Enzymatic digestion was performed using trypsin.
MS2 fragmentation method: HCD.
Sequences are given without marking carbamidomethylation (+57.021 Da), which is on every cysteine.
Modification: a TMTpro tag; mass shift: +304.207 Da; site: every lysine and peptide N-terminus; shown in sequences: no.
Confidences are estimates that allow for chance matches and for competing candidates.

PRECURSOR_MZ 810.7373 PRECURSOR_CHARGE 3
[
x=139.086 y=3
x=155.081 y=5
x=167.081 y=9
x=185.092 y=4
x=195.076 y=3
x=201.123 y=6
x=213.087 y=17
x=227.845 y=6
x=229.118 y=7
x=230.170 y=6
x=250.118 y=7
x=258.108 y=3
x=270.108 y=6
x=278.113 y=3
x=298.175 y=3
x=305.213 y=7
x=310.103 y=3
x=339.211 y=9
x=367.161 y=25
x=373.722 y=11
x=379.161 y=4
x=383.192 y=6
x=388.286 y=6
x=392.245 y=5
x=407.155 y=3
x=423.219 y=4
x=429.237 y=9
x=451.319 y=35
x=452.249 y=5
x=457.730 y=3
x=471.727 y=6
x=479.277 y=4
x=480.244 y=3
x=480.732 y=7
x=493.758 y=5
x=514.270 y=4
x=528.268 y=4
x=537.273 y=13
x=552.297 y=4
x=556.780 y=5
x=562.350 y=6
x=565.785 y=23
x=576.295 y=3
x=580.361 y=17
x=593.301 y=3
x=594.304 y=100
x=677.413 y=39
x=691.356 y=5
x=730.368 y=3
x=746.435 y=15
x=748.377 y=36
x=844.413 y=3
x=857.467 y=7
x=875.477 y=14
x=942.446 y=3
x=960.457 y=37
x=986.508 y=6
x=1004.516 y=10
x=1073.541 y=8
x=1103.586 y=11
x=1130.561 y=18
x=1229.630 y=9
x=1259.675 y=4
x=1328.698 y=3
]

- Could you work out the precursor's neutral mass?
  Neutral mass: 2429.190 Da; formula: (m/z − 1.00728) × 3.

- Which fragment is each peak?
  451.319 (y1) | 580.361 (y2) | 677.413 (y3) | 339.211 (y3 2+) | 844.413 (y4) | 392.245 (b1) | 479.277 (b2) | 594.304 (b3) | 691.356 (b4) | 748.377 (b5) | 960.457 (b7) | 1073.541 (b8) | 1130.561 (b9) | 1229.630 (b10) | 1328.698 (b11) | 562.350 (y2-H2O) | 746.435 (y4-H3PO4) | 373.722 (y4-H3PO4 2+) | 875.477 (y5-H3PO4) | 1004.516 (y6-H3PO4) | 1103.586 (y7-H3PO4) | 552.297 (y7-H3PO4 2+) | 1259.675 (y9-H3PO4) | 576.295 (b3-H2O) | 730.368 (b5-H2O) | 942.446 (b7-H2O) | 155.081 (int(PG)) | 185.092 (int(DP-CO)) | 201.123 (int(DI-CO)) | 213.087 (int(DP)) | 229.118 (int(DI)) | 270.108 (int(DPG)) | 367.161 (int(DPGP)) | 383.192 (int(GPDI)) | 480.244 (int(PGPDI)) | 305.213 (intact tag)

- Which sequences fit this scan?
  SSDPGPDIGVVEES[+79.9663]PEK
Confidence: 0.99

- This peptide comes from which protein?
  Treslin (TICRR, Q7Z2Z1), residues 988 to 1004.

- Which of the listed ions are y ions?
  y1, y2, y3 and y4.

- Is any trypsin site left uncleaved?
  No missed sites.